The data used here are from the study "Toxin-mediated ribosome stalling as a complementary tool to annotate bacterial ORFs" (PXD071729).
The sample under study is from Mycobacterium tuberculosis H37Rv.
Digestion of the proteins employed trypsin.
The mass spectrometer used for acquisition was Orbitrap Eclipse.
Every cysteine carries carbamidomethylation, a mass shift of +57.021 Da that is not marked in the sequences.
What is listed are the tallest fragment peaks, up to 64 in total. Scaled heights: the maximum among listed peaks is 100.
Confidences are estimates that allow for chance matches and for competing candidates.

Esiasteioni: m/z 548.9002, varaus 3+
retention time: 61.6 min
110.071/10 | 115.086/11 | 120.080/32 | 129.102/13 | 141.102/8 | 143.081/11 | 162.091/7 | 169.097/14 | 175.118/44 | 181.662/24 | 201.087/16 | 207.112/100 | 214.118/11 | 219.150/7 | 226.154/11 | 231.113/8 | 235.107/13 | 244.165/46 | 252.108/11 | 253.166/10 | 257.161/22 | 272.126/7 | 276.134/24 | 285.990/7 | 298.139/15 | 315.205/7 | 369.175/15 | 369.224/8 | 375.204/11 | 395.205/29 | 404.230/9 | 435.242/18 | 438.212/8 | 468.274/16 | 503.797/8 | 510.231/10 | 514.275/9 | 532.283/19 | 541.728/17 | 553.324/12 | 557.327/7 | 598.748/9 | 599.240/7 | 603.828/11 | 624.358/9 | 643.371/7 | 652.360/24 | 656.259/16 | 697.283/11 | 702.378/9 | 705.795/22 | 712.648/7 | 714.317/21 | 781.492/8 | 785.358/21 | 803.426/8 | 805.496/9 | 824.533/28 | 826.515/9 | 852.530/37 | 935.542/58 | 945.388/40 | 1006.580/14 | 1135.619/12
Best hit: SFVDNHCAGFDGYR (confidence 99%)
Modified residues: only the fixed ones; Explained intensity: 38%; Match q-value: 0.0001; Taxon: Mycobacterium tuberculosis; Order not shown by the fragments: S1-F2, G9-F10, G12-Y13
Ion assignments: 207.112: a2; 175.118: y1; 945.388: y8; 120.080: imm(F); 395.205: y3; 276.134: internal AGF; 705.795: y12++; 714.317: y6; 785.358: y7; 541.728: y9++; 656.259: y11++; 235.107: b2; 510.231: y4; 110.071: imm(H); 598.748: y10++
Probably mixed in: AAAEPAEAPTLAGHALR (3+, m/z 549.29): 143.081: b2; 214.118: b3; 553.324: y5; 624.358: y6; 935.542: y9; 1006.580: y10; 1135.619: y11